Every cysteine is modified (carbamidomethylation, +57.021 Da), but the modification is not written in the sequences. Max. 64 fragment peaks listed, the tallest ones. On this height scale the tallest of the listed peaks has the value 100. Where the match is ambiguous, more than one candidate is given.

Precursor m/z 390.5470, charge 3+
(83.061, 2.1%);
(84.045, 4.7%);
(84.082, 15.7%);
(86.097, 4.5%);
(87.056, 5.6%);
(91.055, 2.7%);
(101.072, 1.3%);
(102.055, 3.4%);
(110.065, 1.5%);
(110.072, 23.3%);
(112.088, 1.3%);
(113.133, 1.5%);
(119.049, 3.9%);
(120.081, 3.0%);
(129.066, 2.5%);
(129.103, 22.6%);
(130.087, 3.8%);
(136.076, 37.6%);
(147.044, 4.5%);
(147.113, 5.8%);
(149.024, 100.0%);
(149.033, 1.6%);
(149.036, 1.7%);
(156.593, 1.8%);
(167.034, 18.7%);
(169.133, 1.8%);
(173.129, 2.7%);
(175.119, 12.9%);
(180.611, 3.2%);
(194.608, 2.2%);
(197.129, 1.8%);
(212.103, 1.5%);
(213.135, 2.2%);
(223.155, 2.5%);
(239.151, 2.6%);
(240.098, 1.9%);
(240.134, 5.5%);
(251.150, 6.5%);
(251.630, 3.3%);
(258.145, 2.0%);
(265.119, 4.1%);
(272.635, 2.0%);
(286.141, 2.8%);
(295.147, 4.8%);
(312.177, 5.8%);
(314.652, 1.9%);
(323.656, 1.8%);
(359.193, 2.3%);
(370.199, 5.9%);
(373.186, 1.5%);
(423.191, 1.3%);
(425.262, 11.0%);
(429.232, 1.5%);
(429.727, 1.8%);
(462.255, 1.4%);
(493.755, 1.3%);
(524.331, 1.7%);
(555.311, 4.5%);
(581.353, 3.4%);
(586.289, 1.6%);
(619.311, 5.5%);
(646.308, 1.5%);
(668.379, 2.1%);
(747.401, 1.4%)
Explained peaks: Imm-L/I = 86.097, Imm-N = 87.056, Imm-H = 110.072, Imm-R-NH3 = 112.088, y2++ = 156.593, y1 = 175.119, b3++ = 194.608, y3++ = 213.135, a2 = 223.155, b2 = 251.150, b4++ = 251.630, b5-H2O++ = 286.141, b5++ = 295.147, y2 = 312.177, b6-H2O++ = 314.652, b6++ = 323.656, b3-H2O = 370.199, y3 = 425.262, y4 = 524.331, y5 = 581.353, b6 = 646.308, y6 = 668.379
Top candidate: HLHNSGVIHR, probability 99%
Modifications: none
Elemental formula: C50H80N20O13
Calculated mass: 1168.6214 Da
Precursor mass error: -1.9 ppm
Backbone bonds with an ion: 8 of 9
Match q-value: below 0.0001
Observed mass: 1168.619 Da
Order not fixed by the main ion series: H1-L2

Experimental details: Cleaved with trypsin. These are HCD spectra.